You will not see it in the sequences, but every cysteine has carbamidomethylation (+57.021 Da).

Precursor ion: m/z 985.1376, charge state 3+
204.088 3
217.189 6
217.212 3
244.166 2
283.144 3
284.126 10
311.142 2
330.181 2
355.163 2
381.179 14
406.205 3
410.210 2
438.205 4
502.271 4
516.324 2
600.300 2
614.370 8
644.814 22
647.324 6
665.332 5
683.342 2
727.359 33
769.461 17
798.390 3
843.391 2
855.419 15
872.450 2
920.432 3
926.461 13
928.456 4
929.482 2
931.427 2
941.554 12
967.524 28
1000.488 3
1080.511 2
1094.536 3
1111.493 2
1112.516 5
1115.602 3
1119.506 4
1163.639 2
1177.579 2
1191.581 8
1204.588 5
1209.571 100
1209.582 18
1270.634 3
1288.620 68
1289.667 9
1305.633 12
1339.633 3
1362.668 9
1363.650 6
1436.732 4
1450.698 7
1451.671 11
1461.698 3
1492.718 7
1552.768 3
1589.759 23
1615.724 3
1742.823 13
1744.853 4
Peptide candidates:
1. GAPGPPGPSGPQGFTGPPGEPGEAGAP(+15.99)GPMGPR as its M+2 isotope (60%)
2. GAPGPPGPSGPQGFTGPPGEPGEAGAPGPM(+15.99)GPR as its M+2 isotope (20%)
3. another sequence or form (20%)
Annotated peaks for the leading candidate:
| m/z | ion |
|---|---|
| 283.144 | b4 |
| 284.126 | int PGE |
| 355.163 | int PGEA |
| 381.179 | int PPGE |
| 727.359 | y7 |
| 798.390 | y8 |
| 855.419 | y9 |
| 926.461 | y10 |
| 1000.488 | b12 |
| 1080.511 | y23-17(2+) |
| 1112.516 | y12 |
| 1191.581 | y13-18 |
| 1204.588 | b14 |
| 1209.571 | y13 |
| 1288.620 | b15-17 |
| 1305.633 | b15 |
| 1362.668 | b16 |
| 1363.650 | y30(2+) |
| 1492.718 | y16 |
| 1589.759 | y17 |
| 1742.823 | b20 |

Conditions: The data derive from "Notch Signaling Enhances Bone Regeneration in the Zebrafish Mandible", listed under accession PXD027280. Origin (species): Danio rerio. Sample details: material: regenerating mandible tissue. Enzymatic digestion was performed using trypsin. The mass spectrometer used for acquisition was Q Exactive HF. Where isotope peaks gave a fragment's charge, it was converted to its singly charged m/z.